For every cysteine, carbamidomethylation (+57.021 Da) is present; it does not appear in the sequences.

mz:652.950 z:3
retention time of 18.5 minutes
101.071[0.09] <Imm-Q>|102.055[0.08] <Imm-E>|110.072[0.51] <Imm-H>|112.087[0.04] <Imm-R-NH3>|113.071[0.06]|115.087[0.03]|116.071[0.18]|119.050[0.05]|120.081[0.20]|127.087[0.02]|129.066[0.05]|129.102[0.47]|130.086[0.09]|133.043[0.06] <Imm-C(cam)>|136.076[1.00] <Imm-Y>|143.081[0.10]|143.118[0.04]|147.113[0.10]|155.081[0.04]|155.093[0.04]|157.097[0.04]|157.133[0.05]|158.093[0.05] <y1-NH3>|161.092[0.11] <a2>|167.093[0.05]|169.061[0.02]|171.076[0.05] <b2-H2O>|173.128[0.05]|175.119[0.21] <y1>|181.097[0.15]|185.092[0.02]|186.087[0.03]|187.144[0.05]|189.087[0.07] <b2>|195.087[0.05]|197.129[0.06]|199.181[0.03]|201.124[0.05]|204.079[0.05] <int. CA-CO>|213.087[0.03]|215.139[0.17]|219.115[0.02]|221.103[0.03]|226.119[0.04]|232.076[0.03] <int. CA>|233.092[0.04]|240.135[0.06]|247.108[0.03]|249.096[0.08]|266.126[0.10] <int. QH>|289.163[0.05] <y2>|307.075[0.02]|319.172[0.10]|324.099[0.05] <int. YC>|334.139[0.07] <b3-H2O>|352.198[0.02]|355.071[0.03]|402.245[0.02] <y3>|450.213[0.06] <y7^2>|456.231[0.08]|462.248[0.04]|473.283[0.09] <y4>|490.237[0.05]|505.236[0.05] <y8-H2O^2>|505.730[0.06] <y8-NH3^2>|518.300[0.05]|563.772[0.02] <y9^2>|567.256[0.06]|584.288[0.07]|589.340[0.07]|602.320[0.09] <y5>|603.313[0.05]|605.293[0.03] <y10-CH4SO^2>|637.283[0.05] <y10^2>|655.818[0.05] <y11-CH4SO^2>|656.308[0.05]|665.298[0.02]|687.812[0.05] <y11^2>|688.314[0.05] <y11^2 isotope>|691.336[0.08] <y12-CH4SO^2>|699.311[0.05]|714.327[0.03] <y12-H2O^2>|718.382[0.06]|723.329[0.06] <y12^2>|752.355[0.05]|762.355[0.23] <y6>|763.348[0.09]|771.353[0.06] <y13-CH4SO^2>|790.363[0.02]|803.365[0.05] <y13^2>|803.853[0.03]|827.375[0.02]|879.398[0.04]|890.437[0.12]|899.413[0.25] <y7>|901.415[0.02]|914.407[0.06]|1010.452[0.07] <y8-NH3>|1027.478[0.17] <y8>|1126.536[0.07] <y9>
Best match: STYCATM[Oxidation]VQHCEALNR
Certainty: secure, 99%
Other contenders: nothing close
Modifications: oxidation on M7
Chemical formula: C78H125N25O28S3
Monoisotopic mass: 1955.8288 Da
Intensity explained: 52%
Cleavages seen: 14 of 15
Protein match: GPN-loop GTPase 3 (GPN3, Q9UHW5)
Position in protein: 17-32
Organism: Homo sapiens
Precursor neutral mass: 1955.828 Da
Residues the ladder does not order: S1-T2
Probable co-eluting peptide: EIAGHIM[Oxidation]EFSQDQHGSR, 3+, precursor 653.30. Ions: y3 319.172 | y4 456.231 | y5 584.288 | y6 699.311 | y7 827.375 | y8 914.407

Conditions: Sample from Homo sapiens. The digest was prepared with trypsin. Precursor fragmentation: HCD.